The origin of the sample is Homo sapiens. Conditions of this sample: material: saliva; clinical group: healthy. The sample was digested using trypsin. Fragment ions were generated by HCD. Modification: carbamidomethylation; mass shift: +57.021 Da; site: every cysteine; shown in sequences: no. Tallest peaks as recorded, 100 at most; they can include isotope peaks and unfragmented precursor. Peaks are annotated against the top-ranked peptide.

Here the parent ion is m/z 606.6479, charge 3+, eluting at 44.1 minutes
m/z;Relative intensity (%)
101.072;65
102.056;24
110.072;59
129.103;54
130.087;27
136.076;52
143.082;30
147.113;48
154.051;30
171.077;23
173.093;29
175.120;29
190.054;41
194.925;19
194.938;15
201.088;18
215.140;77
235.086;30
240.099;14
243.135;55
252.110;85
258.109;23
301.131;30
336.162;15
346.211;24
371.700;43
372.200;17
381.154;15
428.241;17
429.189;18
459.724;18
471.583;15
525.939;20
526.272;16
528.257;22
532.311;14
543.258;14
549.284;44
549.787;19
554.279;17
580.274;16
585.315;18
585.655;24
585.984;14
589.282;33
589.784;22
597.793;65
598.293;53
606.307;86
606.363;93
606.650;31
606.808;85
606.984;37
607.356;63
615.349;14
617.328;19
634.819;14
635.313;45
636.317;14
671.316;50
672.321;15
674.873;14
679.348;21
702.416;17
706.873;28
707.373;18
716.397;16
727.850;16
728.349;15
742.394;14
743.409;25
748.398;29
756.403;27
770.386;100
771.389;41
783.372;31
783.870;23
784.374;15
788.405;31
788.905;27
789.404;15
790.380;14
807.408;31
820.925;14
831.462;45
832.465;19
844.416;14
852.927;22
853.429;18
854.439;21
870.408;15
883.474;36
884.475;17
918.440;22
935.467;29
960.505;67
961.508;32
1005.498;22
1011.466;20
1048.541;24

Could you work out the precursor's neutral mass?
1816.922 Da. Working: subtract the proton mass 1.00728 from the m/z, then multiply by 3.

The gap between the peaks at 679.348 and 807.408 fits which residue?
Gap: 128.060 | Match: glutamine (Q) | Residue mass: 128.059

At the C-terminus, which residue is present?
K, that is, lysine.

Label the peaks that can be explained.
147.113,y1
532.311,y4
679.348,y5
807.408,y6
935.467,y7
1048.541,y8
706.873,y11 2+
471.583,y11 3+
788.405,y12 2+
525.939,y12 3+
852.927,y13 2+
243.135,b2
543.258,b4
671.316,b5
336.162,b5 2+
770.386,b6
883.474,b7
129.103,y1-H2O
130.087,y1-NH3
615.349,y5-CH4SO
743.409,y6-CH4SO
790.380,y6-NH3
918.440,y7-NH3
459.724,y7-NH3 2+
674.873,y11-CH4SO 2+
756.403,y12-CH4SO 2+
820.925,y13-CH4SO 2+
844.416,y13-NH3 2+
215.140,a2
742.394,a6
585.315,p-CH4SO 3+
606.650,p 3+
429.189,internal YHQ
528.257,internal YHQV
101.072,Imm-Q
102.056,Imm-E
110.072,Imm-H
136.076,Imm-Y
526.272,y12 3+ isotope
585.655,p-CH4SO 3+ isotope
585.984,p-CH4SO 3+ 2nd isotope
606.984,p 3+ isotope
672.321,b5 isotope
707.373,y11 2+ isotope
771.389,b6 isotope
788.905,y12 2+ isotope
789.404,y12 2+ 2nd isotope
853.429,y13 2+ isotope
884.475,b7 isotope

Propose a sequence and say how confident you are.
#1 LEYHQVIQQM(ox)EQKK, 0.99